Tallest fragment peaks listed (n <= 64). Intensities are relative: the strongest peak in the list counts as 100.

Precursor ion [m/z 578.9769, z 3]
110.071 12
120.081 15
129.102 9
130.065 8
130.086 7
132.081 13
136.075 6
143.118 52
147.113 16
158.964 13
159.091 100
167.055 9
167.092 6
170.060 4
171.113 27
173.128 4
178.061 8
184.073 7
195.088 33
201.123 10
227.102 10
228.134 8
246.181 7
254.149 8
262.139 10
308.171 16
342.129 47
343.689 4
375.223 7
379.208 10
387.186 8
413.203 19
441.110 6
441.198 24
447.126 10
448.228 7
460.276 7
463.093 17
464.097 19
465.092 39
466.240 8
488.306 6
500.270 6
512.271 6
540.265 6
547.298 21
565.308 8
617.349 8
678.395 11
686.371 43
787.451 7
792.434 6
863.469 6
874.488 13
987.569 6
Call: GHIASVLNAWPEDVVK, secure, 99%
Mods: none | Molecular formula: C79H123N21O23 | Cleavages seen: 13 of 15 | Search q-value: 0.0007 | Organism: Rattus norvegicus | Stretches of unproven order: G1-H2, P11-E12
Fragment assignments:
110.071 12 H immonium
120.081 15 unknown
129.102 9 y1-18
130.065 8 unknown
130.086 7 y1-17
132.081 13 unknown
136.075 6 unknown
143.118 52 unknown
147.113 16 y1
158.964 13 unknown
159.091 100 W immonium
167.055 9 unknown
167.092 6 a2
170.060 4 unknown
171.113 27 unknown
173.128 4 y3(2+)
178.061 8 unknown
184.073 7 unknown
195.088 33 b2
201.123 10 unknown
227.102 10 internal-PE
228.134 8 internal-LN
246.181 7 y2
254.149 8 unknown
262.139 10 unknown
308.171 16 b3
342.129 47 internal-PED
343.689 4 y6(2+)
375.223 7 unknown
379.208 10 b4
387.186 8 unknown
413.203 19 unknown
441.110 6 unknown
441.198 24 internal-PEDV
447.126 10 unknown
448.228 7 b5-18
460.276 7 y4
463.093 17 unknown
464.097 19 unknown
465.092 39 unknown
466.240 8 b5
488.306 6 unknown
500.270 6 unknown
512.271 6 unknown
540.265 6 internal-PEDVV
547.298 21 b6-18
565.308 8 b6
617.349 8 unknown
678.395 11 b7
686.371 43 y6
787.451 7 unknown
792.434 6 b8
863.469 6 b9
874.488 13 unknown
987.569 6 unknown

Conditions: Organism of origin: Rattus norvegicus. Sample details: method: nanoLC-MS/MS, data-dependent acquisition, label-free. Digestion was done with trypsin.